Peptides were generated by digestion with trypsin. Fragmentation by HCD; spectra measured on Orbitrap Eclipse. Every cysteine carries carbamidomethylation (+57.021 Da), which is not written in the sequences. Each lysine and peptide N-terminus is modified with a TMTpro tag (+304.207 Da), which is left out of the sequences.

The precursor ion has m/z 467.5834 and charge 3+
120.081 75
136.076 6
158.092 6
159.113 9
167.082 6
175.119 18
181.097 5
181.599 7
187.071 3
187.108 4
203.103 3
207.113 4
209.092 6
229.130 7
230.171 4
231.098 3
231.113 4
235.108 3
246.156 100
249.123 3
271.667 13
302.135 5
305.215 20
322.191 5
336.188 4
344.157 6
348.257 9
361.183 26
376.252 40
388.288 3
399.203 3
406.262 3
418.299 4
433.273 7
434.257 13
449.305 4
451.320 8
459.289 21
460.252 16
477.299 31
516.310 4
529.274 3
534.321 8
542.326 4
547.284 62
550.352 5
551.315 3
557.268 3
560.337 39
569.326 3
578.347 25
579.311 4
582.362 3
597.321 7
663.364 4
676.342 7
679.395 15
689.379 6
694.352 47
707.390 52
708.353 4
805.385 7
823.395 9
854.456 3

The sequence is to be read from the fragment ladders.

Since the precursor at m/z 467.5834 has charge 3+, its neutral mass is 1399.728 Da.

y ions: C-terminus first, starting mass water plus a proton (19.018):
y1 175.119: +156.101 = R
y2 246.156: +71.037 = A
y3 361.183: +115.027 = D
y4 460.252: +99.069 = V
y5 547.284: +87.032 = S
y6 694.352: +147.068 = F
y7 823.395: +129.043 = E
Subtract the last y ion from the whole peptide (MH+): 577.34 = a gap that may be C(+57.02) + L/I, after taking off the terminal +304.21 (this step gives no order)

b-ion ladder, read starting at the N-terminus, from a single proton (1.007):
b1 376.252: +375.245 = A with the terminal +304.21
b2 477.299: +101.047 = T
b3 578.347: +101.048 = T
b4 707.390: +129.043 = E
b5 854.456: +147.066 = F

Spectrum assigned to ATTEFSVDAR (calc. 1399.727 Da).

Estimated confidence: near certain
Fragment matches:
* 246.156 = y2
* 120.081 = imm F
* 547.284 = y5
* 707.390 = b4
* 694.352 = y6
* 376.252 = b1
* 560.337 = b3-H2O
* 477.299 = b2
* 361.183 = y3
* 578.347 = b3
* 459.289 = b2-H2O
* 305.215 = whole tag
* 175.119 = y1
* 460.252 = y4
* 679.395 = a4
* 159.113 = internal SV-CO
* 348.257 = a1
* 823.395 = y7
* 676.342 = y6-H2O
* 805.385 = y7-H2O
* 229.130 = y2-NH3
* 689.379 = b4-H2O
* 344.157 = y3-NH3
* 158.092 = y1-NH3
* 550.352 = a3
* 181.097 = y3 2+
* 302.135 = internal SVD
* 449.305 = a2
* 207.113 = internal FS-CO
* 187.108 = internal SV
* 235.108 = internal FS
* 187.071 = internal DA
* 231.098 = internal TE
* 529.274 = y5-H2O
* 854.456 = b5
* 203.103 = internal TT